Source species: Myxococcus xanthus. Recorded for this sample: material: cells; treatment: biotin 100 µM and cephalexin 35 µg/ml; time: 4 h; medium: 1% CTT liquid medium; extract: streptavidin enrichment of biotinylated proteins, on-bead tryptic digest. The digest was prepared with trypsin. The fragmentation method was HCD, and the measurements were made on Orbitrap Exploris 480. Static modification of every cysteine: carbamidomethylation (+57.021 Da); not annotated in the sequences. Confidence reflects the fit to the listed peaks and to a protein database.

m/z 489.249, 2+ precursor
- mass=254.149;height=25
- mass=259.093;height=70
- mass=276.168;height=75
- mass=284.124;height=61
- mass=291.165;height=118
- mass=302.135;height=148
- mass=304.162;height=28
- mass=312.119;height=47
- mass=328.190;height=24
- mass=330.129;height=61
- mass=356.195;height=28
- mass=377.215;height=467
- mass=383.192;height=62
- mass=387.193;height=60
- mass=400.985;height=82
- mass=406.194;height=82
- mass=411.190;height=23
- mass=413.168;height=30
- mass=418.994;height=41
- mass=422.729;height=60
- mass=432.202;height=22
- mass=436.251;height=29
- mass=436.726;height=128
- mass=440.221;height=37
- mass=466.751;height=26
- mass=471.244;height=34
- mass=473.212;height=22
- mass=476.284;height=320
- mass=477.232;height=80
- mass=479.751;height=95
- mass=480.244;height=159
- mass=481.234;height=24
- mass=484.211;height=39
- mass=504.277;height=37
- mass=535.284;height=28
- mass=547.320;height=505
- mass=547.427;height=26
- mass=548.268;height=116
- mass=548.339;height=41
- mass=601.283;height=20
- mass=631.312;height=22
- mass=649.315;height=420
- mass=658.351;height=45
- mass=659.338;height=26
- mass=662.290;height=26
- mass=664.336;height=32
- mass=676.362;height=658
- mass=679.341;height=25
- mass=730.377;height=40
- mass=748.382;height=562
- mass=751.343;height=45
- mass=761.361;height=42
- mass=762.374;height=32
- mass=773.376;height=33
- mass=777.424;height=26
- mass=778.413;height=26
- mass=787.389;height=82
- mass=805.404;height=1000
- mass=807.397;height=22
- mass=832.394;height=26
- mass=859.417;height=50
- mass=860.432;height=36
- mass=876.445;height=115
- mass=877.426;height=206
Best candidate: TAEEAVTTR 99%
Formula: C39H68N12O17
Theoretical neutral mass: 976.4825 Da
Intensity explained: 56%
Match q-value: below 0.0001
Protein: histidine kinase (BHS09_03080, A0AAE6FW30)
Taxon: Myxococcus xanthus
Residues the ladder does not order: T8-R9
Identified fragments:
- mass=254.149;height=25 unknown
- mass=259.093;height=70 internal EE
- mass=276.168;height=75 y2
- mass=284.124;height=61 b3-H2O
- mass=291.165;height=118 unknown
- mass=302.135;height=148 b3
- mass=304.162;height=28 unknown
- mass=312.119;height=47 internal AEE-H2O
- mass=328.190;height=24 unknown
- mass=330.129;height=61 internal AEE
- mass=356.195;height=28 unknown
- mass=377.215;height=467 y3
- mass=383.192;height=62 unknown
- mass=387.193;height=60 unknown
- mass=400.985;height=82 unknown
- mass=406.194;height=82 unknown
- mass=411.190;height=23 unknown
- mass=413.168;height=30 b4-H2O
- mass=418.994;height=41 unknown
- mass=422.729;height=60 unknown
- mass=432.202;height=22 unknown
- mass=436.251;height=29 unknown
- mass=436.726;height=128 unknown
- mass=440.221;height=37 unknown
- mass=466.751;height=26 unknown
- mass=471.244;height=34 unknown
- mass=473.212;height=22 unknown
- mass=476.284;height=320 y4
- mass=477.232;height=80 unknown
- mass=479.751;height=95 unknown
- mass=480.244;height=159 prec-H2O(2+)
- mass=481.234;height=24 unknown
- mass=484.211;height=39 unknown
- mass=504.277;height=37 unknown
- mass=535.284;height=28 unknown
- mass=547.320;height=505 y5
- mass=547.427;height=26 unknown
- mass=548.268;height=116 unknown
- mass=548.339;height=41 unknown
- mass=601.283;height=20 b6
- mass=631.312;height=22 unknown
- mass=649.315;height=420 unknown
- mass=658.351;height=45 y6-H2O
- mass=659.338;height=26 y6-NH3
- mass=662.290;height=26 unknown
- mass=664.336;height=32 unknown
- mass=676.362;height=658 y6
- mass=679.341;height=25 unknown
- mass=730.377;height=40 unknown
- mass=748.382;height=562 unknown
- mass=751.343;height=45 unknown
- mass=761.361;height=42 unknown
- mass=762.374;height=32 unknown
- mass=773.376;height=33 unknown
- mass=777.424;height=26 unknown
- mass=778.413;height=26 unknown
- mass=787.389;height=82 y7-H2O
- mass=805.404;height=1000 y7
- mass=807.397;height=22 unknown
- mass=832.394;height=26 unknown
- mass=859.417;height=50 y8-NH3
- mass=860.432;height=36 unknown
- mass=876.445;height=115 y8
- mass=877.426;height=206 unknown
Likely interfering peptide: VEVTAADGSK (2+), giving y3 291.165, y4 406.194, y5 477.232, y6 548.268, y7 649.315, y8 748.382, y9 877.426